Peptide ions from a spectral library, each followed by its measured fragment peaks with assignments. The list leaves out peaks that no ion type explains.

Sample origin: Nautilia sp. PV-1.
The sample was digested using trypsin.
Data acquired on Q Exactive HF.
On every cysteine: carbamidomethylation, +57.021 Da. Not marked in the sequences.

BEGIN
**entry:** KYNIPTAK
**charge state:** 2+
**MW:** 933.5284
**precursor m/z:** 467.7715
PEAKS
129.102; 999 = y1-H2O
130.086; 272 = y1-NH3
136.076; 230 = imm. Y
147.113; 430 = y1
200.139; 75 = y2-H2O
218.150; 300 = y2
252.135; 71 = internal PTA-H2O
270.143; 48 = internal PTA
278.113; 163 = internal YN
319.198; 67 = y3
389.181; 71 = b3-NH3
398.239; 77 = y4-H2O
416.250; 723 = y4
459.256; 69 = prec-NH3++
491.294; 63 = a4
519.290; 170 = b4
529.334; 74 = y5
643.374; 90 = y6
699.384; 60 = b6-H2O
806.439; 430 = y7
END
ID confidence: 99%

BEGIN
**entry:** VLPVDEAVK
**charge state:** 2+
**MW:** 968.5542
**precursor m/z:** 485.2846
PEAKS
129.102; 94 = y1-H2O
130.086; 67 = y1-NH3
147.113; 157 = y1
169.133; 321 = internal PV-CO
185.165; 876 = a2
197.128; 135 = internal PV
213.159; 227 = b2
245.076; 28 = internal DE
246.181; 61 = y2
312.155; 160 = internal PVD
316.113; 184 = internal DEA
317.218; 93 = y3
379.207; 999 = y7++
415.181; 88 = internal VDEA
428.250; 26 = y4-H2O
435.750; 12 = y8++
441.197; 158 = internal PVDE
446.260; 124 = y4
512.234; 410 = internal PVDEA
561.286; 445 = y5
611.302; 148 = internal PVDEAV
660.354; 379 = y6
739.395; 20 = y7-H2O
757.407; 929 = y7
END
ID confidence: 99%